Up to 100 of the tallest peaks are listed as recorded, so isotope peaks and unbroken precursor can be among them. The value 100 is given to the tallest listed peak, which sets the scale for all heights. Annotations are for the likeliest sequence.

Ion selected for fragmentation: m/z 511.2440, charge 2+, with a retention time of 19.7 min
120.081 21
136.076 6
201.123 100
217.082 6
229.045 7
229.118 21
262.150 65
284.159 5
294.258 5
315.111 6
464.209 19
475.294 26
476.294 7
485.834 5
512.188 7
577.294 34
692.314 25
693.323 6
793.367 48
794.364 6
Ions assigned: 262.150 is y2; 464.209 is y4; 577.294 is y5; 692.314 is y6; 793.367 is y7; 229.118 is b2; 201.123 is a2; 217.082 is internal TD; 693.323 is y6 isotope; 794.364 is y7 isotope
Candidate: DLTDLSDSR
How sure: 99%
Alternatives: none found
Chemical formula: C40H68N12O19
Theoretical neutral mass: 1020.4724 Da
Mass error: +1.1 ppm
Cleavages seen: 5 of 8
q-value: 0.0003
Protein: Alpha-1,2-mannosidase family protein, putative (AFUA_1G10790, Q4WT26)
Protein positions: 177-185
Neutral mass: 1020.473 Da
Cleavage: one end was not made by the enzyme

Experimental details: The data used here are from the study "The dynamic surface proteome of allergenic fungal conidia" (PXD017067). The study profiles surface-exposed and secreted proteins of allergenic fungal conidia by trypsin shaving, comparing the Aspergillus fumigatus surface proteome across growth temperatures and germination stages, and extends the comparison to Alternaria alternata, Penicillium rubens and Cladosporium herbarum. Live conidia washed in ammonium bicarbonate, shaved with trypsin for 5 min, filtered and dried; secreted proteins purified by C4 SPE and digested. Nano-RSLC C18 reversed-phase, Q Exactive Plus/HF, positive mode, Top10 DDA with HCD. The digesting enzyme was trypsin.